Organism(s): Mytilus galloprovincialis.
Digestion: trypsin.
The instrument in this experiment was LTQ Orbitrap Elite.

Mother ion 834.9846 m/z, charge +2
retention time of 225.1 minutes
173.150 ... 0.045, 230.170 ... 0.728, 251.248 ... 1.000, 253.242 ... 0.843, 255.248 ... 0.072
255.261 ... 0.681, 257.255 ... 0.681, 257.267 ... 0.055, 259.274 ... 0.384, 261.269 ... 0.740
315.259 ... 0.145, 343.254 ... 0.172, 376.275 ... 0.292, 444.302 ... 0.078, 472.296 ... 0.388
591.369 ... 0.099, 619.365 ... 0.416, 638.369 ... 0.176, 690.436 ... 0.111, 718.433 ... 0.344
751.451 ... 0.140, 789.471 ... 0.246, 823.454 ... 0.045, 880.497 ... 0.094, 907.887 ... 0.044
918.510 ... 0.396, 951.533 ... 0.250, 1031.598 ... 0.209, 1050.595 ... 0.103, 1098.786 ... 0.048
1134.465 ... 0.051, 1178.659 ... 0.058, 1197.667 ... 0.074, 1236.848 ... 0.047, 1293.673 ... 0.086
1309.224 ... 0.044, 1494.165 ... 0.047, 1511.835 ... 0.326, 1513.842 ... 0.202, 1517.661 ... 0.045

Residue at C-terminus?
K, lysine.

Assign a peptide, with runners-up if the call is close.
[TMT6plex]-LEFVAELFDK[TMT6plex]
Posterior probability: 0.99

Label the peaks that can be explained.
230.170 is tag ion; 315.259 is a1; 343.254 is b1; 376.275 is y1; 444.302 is a2; 472.296 is b2; 591.369 is a3; 619.365 is b3; 638.369 is y3; 690.436 is a4; 718.433 is b4; 751.451 is y4; 789.471 is b5; 880.497 is y5; 918.510 is b6; 951.533 is y6; 1031.598 is b7; 1050.595 is y7; 1178.659 is b8; 1197.667 is y8

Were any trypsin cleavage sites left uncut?
Zero missed sites.

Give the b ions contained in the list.
b1, b2, b3, b4, b5, b6, b7 and b8.